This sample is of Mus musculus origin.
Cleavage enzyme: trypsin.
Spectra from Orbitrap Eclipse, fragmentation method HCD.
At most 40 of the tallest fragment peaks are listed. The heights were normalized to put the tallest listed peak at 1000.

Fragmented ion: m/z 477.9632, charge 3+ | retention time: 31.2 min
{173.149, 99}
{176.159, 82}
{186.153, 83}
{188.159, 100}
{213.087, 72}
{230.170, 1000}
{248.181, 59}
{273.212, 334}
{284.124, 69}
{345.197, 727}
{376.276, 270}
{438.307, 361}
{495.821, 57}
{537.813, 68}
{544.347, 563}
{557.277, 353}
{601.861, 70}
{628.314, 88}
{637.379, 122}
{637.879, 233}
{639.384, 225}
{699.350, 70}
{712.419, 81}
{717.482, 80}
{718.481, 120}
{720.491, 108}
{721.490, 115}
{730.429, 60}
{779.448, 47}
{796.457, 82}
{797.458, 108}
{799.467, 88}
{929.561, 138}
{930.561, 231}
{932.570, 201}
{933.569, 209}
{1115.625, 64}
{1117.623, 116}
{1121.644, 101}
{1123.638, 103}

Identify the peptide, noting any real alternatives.
[+229.1629]-DPDAAK[+229.1629]K[+229.1629]
ID confidence: firm
Also possible: none

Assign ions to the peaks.
whole tag 230.170
b1 345.197
y6^2 544.347
y4^2 438.307
b3 557.277
y1 376.276
b4 628.314
int(PDAAK[+229.1629]) 712.419
b5 699.350
int(PDA) 284.124
y5^2 495.821